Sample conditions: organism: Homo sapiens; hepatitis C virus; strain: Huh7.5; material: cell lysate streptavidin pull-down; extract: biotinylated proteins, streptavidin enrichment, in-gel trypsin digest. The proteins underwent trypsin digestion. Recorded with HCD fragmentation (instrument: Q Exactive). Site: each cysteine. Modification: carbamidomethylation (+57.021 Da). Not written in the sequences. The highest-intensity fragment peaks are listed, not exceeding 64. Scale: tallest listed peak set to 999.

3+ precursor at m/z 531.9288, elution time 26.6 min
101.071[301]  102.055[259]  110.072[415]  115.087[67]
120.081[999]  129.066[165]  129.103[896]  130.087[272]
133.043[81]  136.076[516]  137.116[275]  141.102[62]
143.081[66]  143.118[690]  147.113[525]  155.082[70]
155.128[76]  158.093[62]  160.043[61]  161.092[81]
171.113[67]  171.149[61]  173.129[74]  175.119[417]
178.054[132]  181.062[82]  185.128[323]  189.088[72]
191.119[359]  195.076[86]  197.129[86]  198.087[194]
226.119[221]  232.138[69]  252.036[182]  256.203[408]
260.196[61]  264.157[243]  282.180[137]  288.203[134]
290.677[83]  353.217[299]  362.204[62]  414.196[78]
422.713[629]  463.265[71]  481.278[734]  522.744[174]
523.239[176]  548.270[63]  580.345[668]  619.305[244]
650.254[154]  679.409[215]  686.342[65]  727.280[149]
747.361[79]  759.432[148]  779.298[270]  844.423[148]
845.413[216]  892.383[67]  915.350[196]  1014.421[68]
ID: TSCK[Label:13C(6)15N(2)]DDEAVVQAPR[Label:13C(6)15N(4)]
Match probability: 0.99
Chemical formula: C51[13C]12H106N14[15N]6O25S; Theoretical neutral mass: 1592.7583 Da; Error: +3.9 ppm; Bonds covered: 7 of 13; Residues the ladder does not order: T1-S2, C3-A8
Ion assignments: y1 185.128, y2 282.180, y3 353.217, y4 481.278, y5 580.345, y5²⁺ 290.677, y6 679.409, b2 189.088, b8 915.350, b9 1014.421, y4-H2O 463.265, a2 161.092, immonium Q 101.071, immonium E 102.055, immonium C(cam) 133.043